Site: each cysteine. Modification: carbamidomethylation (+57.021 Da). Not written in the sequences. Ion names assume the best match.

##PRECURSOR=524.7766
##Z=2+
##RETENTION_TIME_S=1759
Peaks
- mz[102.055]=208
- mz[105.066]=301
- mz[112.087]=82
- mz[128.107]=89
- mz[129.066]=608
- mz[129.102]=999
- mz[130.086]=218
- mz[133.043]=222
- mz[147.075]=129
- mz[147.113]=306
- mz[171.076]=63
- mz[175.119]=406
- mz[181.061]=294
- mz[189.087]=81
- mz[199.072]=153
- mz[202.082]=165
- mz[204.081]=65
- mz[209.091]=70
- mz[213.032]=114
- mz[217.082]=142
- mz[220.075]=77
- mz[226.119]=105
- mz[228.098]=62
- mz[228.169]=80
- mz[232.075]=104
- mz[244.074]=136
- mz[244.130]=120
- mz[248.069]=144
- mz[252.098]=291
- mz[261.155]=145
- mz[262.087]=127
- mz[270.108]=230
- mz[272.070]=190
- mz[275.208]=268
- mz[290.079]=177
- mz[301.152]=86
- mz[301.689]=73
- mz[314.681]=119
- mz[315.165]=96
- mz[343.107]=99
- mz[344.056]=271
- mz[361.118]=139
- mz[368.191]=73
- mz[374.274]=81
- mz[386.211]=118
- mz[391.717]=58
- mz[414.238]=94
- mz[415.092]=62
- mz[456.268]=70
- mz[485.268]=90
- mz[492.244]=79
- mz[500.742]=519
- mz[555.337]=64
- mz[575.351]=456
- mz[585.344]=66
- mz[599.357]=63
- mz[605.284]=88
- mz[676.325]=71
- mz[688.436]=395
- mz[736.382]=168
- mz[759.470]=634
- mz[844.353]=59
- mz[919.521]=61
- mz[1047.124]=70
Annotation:
ion	m/z
y1	147.113
y2	275.208
y3	374.274
y5	575.351
y6	688.436
y7	759.470
b2	290.079
b3	361.118
y1-H2O	129.102
y1-NH3	130.086
b2-H2O	272.070
b3-H2O	343.107
a1	102.055
a2	262.087
int(SNV)	301.152
int(ISN)	315.165
int(ISNV)	414.238
C(cam) immonium	133.043
Proposed sequence: [Acetyl]-SCAISNVKK, confident
Precursor mass error: +0.3 ppm
Matched intensity: 42%
Backbone bonds with an ion: 6 of 8
Protein: Cytosolic 10-formyltetrahydrofolate dehydrogenase (ALDH1L1, O75891)
Organism: Homo sapiens
Measured neutral mass: 1047.539 Da
Order taken from the database: S1-C2, S5-N6

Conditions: Source organism: Homo sapiens. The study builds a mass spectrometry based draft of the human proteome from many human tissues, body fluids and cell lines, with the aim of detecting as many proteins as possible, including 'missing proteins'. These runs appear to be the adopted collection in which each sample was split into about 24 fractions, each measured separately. Protein digestion was performed with trypsin. The peptide ions were fragmented by HCD.